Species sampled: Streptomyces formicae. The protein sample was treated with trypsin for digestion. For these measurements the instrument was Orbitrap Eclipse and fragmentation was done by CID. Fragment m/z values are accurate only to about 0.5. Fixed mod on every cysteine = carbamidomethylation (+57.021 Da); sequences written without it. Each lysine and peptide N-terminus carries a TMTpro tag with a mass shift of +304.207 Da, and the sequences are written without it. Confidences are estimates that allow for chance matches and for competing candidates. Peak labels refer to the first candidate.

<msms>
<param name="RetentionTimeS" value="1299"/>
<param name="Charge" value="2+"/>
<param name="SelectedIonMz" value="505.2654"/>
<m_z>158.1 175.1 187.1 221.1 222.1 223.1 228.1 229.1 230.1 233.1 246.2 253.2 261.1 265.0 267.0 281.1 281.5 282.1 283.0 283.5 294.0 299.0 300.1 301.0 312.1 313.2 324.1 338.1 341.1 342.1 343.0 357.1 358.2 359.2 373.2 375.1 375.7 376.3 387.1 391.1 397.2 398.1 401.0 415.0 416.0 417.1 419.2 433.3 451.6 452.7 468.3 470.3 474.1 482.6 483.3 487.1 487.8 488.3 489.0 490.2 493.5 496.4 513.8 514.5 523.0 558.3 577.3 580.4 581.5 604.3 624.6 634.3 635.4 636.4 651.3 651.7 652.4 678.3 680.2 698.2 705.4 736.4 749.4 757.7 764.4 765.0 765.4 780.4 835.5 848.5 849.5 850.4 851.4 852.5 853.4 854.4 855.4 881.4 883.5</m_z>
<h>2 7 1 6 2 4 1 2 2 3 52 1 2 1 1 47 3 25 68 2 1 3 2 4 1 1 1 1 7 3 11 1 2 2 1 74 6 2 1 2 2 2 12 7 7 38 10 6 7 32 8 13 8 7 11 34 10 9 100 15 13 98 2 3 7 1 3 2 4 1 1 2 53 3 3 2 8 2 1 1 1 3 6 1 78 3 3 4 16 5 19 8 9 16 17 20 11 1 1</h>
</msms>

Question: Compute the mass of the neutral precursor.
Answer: It comes to 1008.516 Da, via (m/z − 1.00728) × 2.

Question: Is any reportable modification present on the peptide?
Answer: No modifications to list.

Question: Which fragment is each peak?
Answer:
- prec-18^2, 496.4
- b5, 764.4
- y3, 375.1
- b4, 635.4
- y2, 246.2
- b6, 835.5
- y4, 490.2
- y1, 175.1
- b4 isotope, 636.4
- a5, 736.4
- y2-17, 229.1
- y3-17, 358.2

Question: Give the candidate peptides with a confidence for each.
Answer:
1) ASGDEAR - 0.85

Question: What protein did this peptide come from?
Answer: HTH luxR-type domain-containing protein (KY5_5616, A0A291QGM8), residues 885 to 891.